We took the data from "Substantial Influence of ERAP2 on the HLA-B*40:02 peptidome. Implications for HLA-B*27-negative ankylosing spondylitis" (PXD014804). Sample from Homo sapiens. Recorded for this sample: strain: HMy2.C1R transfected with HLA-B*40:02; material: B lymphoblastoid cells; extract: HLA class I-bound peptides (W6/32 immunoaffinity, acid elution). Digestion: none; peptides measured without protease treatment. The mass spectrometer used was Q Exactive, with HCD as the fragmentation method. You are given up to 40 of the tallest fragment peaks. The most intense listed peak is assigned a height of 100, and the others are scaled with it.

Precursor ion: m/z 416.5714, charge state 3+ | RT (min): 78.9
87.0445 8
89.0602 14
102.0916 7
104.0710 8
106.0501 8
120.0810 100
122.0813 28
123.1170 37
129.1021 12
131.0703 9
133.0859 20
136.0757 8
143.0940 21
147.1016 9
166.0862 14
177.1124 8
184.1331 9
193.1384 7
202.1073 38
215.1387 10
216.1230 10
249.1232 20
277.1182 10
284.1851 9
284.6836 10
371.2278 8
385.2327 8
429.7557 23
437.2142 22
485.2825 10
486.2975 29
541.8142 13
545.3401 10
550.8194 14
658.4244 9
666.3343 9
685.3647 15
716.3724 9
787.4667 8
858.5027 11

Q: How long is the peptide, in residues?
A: 10 residues.

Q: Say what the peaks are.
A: 545.3401 y4, 658.4244 y5 +L, 787.4667 y6 +E, 858.5027 y7 +A, 429.7557 y7(2+), 486.2975 y8(2+) +I, 550.8194 y9(2+) +E, 277.1182 b2 +FE, 385.2327 y6-18(2+), 541.8142 y9-18(2+), 249.1232 a2, 371.2278 internal ELK, 120.0810 imm F

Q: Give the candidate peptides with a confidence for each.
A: FEIAELKERL
Assignment confidence: 99%
Could also be: none found

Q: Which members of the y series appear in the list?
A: y4, y5, y6, y7, y8 and y9.

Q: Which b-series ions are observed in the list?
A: b2.

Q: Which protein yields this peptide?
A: YEATS domain-containing protein 4 (YEATS4, O95619), residues 192 to 201.

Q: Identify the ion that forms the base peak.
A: m/z 120.0810, ion imm F, the immonium ion of phenylalanine.